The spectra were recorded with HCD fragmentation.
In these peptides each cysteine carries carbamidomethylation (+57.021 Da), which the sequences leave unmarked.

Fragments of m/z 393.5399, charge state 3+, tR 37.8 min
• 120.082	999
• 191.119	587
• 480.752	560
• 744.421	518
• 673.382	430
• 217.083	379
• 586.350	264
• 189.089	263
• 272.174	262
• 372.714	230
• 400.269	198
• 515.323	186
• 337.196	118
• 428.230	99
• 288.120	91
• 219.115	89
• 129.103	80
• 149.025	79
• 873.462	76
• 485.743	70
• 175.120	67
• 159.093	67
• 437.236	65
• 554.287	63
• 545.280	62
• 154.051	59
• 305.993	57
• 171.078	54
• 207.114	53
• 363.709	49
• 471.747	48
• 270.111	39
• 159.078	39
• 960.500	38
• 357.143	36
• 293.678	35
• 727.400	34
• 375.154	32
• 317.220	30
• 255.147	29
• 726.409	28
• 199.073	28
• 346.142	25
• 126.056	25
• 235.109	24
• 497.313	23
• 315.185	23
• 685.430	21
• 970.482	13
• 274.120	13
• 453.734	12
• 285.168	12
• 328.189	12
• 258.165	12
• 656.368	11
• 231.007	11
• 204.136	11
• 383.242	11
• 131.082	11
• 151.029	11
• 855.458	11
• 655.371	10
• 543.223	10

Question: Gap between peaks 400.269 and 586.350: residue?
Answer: The step is 186.081; tryptophan (W) has residue mass 186.079 and matches it.

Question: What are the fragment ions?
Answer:
120.082,Imm-F
131.082,internal-AS-CO
159.078,internal-AS
159.093,Imm-W
175.120,y1
189.089,internal-SE-CO
191.119,a2
199.073,internal-SE-H2O
207.114,internal-FS-CO
217.083,internal-SE
219.115,b2
235.109,internal-FS
255.147,y2-NH3
270.111,internal-SEA-H2O
272.174,y2
274.120,internal-SW
285.168,y4-NH3^2+
288.120,internal-SEA
293.678,y4^2+
315.185,internal-WK
328.189,y5-H2O^2+
337.196,y5^2+
363.709,y6-H2O^2+
372.714,y6^2+
375.154,internal-SEAS
383.242,y3-NH3
400.269,y3
428.230,y7-H2O^2+
437.236,y7^2+
471.747,y8-H2O^2+
480.752,y8^2+
545.280,y9-H2O^2+
554.287,y9^2+
586.350,y4
655.371,y5-H2O
673.382,y5
726.409,y6-H2O
727.400,y6-NH3
744.421,y6
855.458,y7-H2O
873.462,y7
960.500,y8

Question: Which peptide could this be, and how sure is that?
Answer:
1. AFSEASWKPR	confident, 99%

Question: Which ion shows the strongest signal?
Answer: The ion Imm-F gives the peak at m/z 120.082; it corresponds to the immonium ion of phenylalanine.

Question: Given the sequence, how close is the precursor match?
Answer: The calculated m/z equals 393.5366; accordingly, the error equals +8.4 ppm.

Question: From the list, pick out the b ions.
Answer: b2.